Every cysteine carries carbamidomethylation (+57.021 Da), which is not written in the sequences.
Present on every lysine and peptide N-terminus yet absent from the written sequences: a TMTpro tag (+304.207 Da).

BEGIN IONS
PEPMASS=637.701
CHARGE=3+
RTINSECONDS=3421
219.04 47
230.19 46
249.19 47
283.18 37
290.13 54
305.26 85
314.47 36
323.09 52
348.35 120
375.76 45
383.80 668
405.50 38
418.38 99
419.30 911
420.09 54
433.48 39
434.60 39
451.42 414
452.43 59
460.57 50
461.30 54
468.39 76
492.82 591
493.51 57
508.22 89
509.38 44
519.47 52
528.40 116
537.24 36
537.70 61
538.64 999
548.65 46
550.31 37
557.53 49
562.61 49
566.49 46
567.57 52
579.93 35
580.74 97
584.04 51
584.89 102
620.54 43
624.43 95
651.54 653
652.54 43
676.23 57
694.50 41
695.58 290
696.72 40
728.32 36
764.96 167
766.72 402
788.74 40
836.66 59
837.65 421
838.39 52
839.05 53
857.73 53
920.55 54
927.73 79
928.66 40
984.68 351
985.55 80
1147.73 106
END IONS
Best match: YVGAAAM[+15.9949]YLISK
Chance of being right: 99%
Elemental formula: C76[13C]14H145N15[15N]4O23S | Theoretical neutral mass: 1910.0833 Da | Intensity explained: 66% | Bond coverage: 11 of 11 | Stretches of unproven order: none
Peak assignments:
| m/z | ion |
|---|---|
| 451.42 | y1 |
| 538.64 | y2 |
| 651.54 | y3 |
| 927.73 | y5 |
| 468.39 | b1 |
| 567.57 | b2 |
| 624.43 | b3 |
| 695.58 | b4 |
| 348.35 | b4^2 |
| 766.72 | b5 |
| 837.65 | b6 |
| 419.30 | b6^2 |
| 984.68 | b7 |
| 492.82 | b7^2 |
| 1147.73 | b8 |
| 433.48 | y1-H2O |
| 452.43 | y1 M+1 |
| 652.54 | y3 M+1 |
| 696.72 | b4 M+1 |
| 928.66 | y5 M+1 |
| 985.55 | b7 M+1 |

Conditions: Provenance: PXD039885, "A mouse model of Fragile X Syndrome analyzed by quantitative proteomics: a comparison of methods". Species sampled: Mus musculus. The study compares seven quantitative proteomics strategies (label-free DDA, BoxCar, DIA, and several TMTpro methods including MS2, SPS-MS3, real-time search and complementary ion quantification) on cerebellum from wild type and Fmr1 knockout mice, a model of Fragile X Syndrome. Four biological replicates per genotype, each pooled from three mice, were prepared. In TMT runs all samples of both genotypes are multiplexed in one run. Experimental condition: material: cerebellum; tmt mix: wild type and Fmr1 knockout. Proteolysis was carried out with trypsin. Fragmentation was carried out by HCD, with Orbitrap Eclipse as the instrument. Fragment tolerance: 0.5 m/z.